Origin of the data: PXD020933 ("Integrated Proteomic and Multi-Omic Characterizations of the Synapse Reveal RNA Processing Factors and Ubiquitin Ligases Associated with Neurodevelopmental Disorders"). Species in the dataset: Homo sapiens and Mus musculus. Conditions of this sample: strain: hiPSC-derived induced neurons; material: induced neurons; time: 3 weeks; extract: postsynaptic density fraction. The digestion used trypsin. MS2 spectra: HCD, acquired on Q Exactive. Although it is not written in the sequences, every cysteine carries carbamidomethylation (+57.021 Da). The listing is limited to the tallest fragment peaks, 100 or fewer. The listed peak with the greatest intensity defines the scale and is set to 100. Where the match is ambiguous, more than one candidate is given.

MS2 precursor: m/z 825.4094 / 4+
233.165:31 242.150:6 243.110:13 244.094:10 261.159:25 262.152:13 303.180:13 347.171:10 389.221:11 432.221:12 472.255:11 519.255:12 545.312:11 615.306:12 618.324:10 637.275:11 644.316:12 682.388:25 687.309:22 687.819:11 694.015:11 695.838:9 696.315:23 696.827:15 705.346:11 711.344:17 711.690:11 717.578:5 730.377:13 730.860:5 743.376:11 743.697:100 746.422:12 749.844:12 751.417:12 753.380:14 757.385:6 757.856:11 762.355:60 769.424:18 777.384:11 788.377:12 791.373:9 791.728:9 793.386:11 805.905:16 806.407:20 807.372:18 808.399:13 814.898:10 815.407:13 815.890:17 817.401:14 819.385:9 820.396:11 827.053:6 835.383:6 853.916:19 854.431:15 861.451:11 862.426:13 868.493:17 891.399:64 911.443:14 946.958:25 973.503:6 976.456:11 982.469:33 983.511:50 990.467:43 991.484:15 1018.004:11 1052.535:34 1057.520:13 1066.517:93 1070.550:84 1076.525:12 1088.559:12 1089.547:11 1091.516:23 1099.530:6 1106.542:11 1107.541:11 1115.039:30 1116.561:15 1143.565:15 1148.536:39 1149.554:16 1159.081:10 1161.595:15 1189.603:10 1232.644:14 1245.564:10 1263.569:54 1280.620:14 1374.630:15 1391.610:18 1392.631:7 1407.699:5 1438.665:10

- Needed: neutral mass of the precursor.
  The neutral mass is 3297.608 Da, from (m/z − 1.00728) × 4.

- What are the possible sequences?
  DSRLPISVDSPPAAADSNTTAASNVDKVQESR (0.99)

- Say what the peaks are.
  y22+++ at 743.70 | y21++ at 1066.52 | b10+ at 1070.55 | b9+ at 983.51 | b10-H2O+ at 1052.54 | y19++ at 982.47 | y22++ at 1115.04 | y18++ at 946.96 | b6+ at 682.39 | y16++ at 853.92 | b7+ at 769.42 | y21+++ at 711.34 | b8+ at 868.49 | y23-H2O++ at 1149.55 | y10+ at 1161.60 | y10-H2O+ at 1143.57 | y17++ at 911.44 | y14++ at 753.38 | y11+ at 1232.64 | y2+ at 262.15 | y9-NH3+ at 1057.52 | b15-H2O++ at 730.38 | b16-NH3++ at 788.38 | y4+ at 519.26 | b7-H2O+ at 751.42 | y6+ at 746.42 | y20++ at 1018.00 | y7+ at 861.45 | b4+ at 472.26 | y22-NH3++ at 1106.54 | y5+ at 618.32 | b15-NH3++ at 730.86

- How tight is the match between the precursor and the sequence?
  The error is +0.4 ppm, given a calculated m/z of 825.4091.